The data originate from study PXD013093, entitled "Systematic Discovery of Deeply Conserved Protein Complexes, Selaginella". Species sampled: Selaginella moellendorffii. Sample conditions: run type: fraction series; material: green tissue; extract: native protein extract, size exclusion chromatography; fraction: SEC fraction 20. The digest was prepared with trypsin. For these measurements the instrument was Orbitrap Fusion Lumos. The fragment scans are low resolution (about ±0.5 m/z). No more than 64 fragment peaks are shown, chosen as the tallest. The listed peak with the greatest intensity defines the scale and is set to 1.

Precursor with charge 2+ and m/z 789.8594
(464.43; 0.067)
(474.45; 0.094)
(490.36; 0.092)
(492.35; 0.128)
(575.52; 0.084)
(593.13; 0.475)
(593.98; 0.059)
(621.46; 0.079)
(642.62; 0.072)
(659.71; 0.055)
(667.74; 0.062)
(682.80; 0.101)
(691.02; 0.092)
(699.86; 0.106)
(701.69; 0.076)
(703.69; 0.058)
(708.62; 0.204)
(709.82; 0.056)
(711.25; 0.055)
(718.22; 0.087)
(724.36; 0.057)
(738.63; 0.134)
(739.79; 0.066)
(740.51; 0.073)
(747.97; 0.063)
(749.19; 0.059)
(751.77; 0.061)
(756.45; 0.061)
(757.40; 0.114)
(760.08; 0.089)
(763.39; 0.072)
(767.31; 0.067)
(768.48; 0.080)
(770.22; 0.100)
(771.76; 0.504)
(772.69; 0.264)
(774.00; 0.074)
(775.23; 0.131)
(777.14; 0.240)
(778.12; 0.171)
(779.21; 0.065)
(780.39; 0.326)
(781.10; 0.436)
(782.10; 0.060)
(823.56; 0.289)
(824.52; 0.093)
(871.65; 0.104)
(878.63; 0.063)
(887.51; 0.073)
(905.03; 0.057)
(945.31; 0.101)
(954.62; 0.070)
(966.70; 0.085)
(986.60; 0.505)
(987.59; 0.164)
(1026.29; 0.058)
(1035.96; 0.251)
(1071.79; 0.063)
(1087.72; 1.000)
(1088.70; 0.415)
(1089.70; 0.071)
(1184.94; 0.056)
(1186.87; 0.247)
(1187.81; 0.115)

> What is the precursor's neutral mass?
1577.704 Da [(m/z − 1.00728) × 2].

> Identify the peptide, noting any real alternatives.
TGSFVTYDSMESVR, probability 0.99

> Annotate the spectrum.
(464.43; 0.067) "a5"
(474.45; 0.094) "b5-H2O"
(490.36; 0.092) "y4"
(492.35; 0.128) "b5"
(575.52; 0.084) "b6-H2O"
(593.13; 0.475) "?"
(593.98; 0.059) "?"
(621.46; 0.079) "y5"
(642.62; 0.072) "?"
(659.71; 0.055) "?"
(667.74; 0.062) "y11++"
(682.80; 0.101) "?"
(691.02; 0.092) "?"
(699.86; 0.106) "?"
(701.69; 0.076) "?"
(703.69; 0.058) "?"
(708.62; 0.204) "y6"
(709.82; 0.056) "y6 13C"
(711.25; 0.055) "y12++"
(718.22; 0.087) "?"
(724.36; 0.057) "?"
(738.63; 0.134) "b7-H2O"
(739.79; 0.066) "b7-H2O 13C"
(740.51; 0.073) "?"
(747.97; 0.063) "?"
(749.19; 0.059) "?"
(751.77; 0.061) "?"
(756.45; 0.061) "b7"
(757.40; 0.114) "?"
(760.08; 0.089) "?"
(763.39; 0.072) "?"
(767.31; 0.067) "?"
(768.48; 0.080) "?"
(770.22; 0.100) "?"
(771.76; 0.504) "?"
(772.69; 0.264) "?"
(774.00; 0.074) "?"
(775.23; 0.131) "?"
(777.14; 0.240) "?"
(778.12; 0.171) "?"
(779.21; 0.065) "?"
(780.39; 0.326) "?"
(781.10; 0.436) "precursor-H2O++"
(782.10; 0.060) "?"
(823.56; 0.289) "y7"
(824.52; 0.093) "y7 13C"
(871.65; 0.104) "b8"
(878.63; 0.063) "?"
(887.51; 0.073) "?"
(905.03; 0.057) "?"
(945.31; 0.101) "?"
(954.62; 0.070) "?"
(966.70; 0.085) "?"
(986.60; 0.505) "y8"
(987.59; 0.164) "y8 13C"
(1026.29; 0.058) "?"
(1035.96; 0.251) "?"
(1071.79; 0.063) "?"
(1087.72; 1.000) "y9"
(1088.70; 0.415) "y9 13C"
(1089.70; 0.071) "?"
(1184.94; 0.056) "?"
(1186.87; 0.247) "y10"
(1187.81; 0.115) "y10 13C"

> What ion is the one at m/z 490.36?
The signal at m/z 490.36 is annotated y4: the last 4 residues (ESVR), charge 1+.

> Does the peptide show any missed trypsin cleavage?
Missed sites: 0.

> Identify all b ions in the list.
b5, b7 and b8.